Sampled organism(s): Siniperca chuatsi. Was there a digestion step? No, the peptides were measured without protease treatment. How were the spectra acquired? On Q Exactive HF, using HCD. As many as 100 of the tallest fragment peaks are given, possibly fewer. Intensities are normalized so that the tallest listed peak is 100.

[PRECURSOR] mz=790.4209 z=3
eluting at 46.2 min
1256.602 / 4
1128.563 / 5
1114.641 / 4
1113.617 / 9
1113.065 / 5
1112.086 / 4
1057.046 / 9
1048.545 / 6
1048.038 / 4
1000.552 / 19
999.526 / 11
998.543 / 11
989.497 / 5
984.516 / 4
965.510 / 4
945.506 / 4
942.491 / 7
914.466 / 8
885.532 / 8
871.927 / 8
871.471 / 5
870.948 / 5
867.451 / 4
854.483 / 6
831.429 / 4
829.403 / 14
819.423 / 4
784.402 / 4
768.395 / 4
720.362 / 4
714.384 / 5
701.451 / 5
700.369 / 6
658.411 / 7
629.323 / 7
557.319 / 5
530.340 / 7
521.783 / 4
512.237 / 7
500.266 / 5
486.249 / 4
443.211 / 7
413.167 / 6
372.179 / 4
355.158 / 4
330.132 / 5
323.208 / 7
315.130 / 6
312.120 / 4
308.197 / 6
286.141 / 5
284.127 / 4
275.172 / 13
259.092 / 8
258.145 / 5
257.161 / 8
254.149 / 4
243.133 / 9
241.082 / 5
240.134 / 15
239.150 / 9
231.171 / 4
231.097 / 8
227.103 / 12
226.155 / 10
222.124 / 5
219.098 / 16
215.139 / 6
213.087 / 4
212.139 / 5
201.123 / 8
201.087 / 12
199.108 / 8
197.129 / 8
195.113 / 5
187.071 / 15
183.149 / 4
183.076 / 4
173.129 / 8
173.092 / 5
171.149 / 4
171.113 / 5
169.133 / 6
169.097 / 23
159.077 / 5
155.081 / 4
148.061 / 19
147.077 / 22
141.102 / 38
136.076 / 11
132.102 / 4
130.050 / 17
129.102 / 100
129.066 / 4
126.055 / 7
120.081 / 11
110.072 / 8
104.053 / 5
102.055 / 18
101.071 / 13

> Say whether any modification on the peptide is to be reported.
None to report.

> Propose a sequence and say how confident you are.
KQADSVAELGEQIDNLQRVKQ
Conf.: 0.99

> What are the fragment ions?
immonium Q 101.071; immonium E 102.055; b2-H2O 2+ 120.081; y1-H2O 129.066; y1-NH3 130.050; y1 147.077; b2-H2O 239.150; b2-NH3 240.134; b2 257.161; y2-NH3 258.145; y2 275.172; int. QAD 315.130; b10 2+ 500.266; b5-H2O 512.237; y4 530.340; y9 2+ 557.319; b6 629.323; y5 658.411; b7 700.369; y12 2+ 714.384; p-H2O 3+ 784.402; b8 829.403; y7 885.532; b9 942.491; b18-H2O 2+ 989.497; b10 999.526; y8 1000.552; b19 2+ 1048.038; y19-NH3 2+ 1048.545; y19 2+ 1057.046; b20 2+ 1112.086; y9 1113.617; b11 1128.563; b12 1256.602

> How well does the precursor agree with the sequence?
The calculated m/z comes out at 790.4188, for an error of +2.6 ppm.

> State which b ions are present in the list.
b2, b6, b7, b8, b9, b10, b11, b12, b19 and b20.

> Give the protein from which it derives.
Fast skeletal muscle myosin heavy chain isoform 2 (G0YU49), residues 1198 to 1218; it is shared, with other genes numbering 3.

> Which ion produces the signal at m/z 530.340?
The ion observed at m/z 530.340 is y4. It represents the last 4 residues (RVKQ), charge 1+.